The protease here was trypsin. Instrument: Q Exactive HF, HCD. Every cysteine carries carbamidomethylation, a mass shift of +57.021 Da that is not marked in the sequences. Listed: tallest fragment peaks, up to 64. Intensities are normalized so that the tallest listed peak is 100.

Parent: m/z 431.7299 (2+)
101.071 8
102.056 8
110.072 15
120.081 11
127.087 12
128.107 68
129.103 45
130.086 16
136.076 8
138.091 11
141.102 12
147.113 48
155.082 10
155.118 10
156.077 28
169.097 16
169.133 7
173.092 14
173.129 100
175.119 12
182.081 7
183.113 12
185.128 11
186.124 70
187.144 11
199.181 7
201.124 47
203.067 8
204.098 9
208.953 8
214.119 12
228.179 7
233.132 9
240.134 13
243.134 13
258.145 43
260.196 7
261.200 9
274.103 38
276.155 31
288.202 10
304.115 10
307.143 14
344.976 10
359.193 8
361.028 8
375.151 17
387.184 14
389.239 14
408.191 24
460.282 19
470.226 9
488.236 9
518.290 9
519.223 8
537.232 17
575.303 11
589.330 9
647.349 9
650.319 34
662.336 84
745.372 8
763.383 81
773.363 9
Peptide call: VTSDALEK
How sure: 99%
Next best: nothing close
Elemental formula: C36H63N9O15; Calculated monoisotopic mass: 861.4444 Da; Mass error: +1.0 ppm; Matched intensity: 53%; Backbone bonds with an ion: 7 of 7; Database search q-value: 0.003
Ions assigned: y1 147.113, y2 276.155, y3 389.239, y4 460.282, y5 575.303, y6 662.336, y7 763.383, b2 201.124, y1-H2O 129.103, y1-NH3 130.086, y2-H2O 258.145, y7-H2O 745.372, b2-H2O 183.113, a2 173.129, internal AL 185.128, internal SD 203.067, internal LE 243.134, internal SDA 274.103, internal TSD 304.115, internal TSDA 375.151, internal SDAL 387.184, imm. E 102.056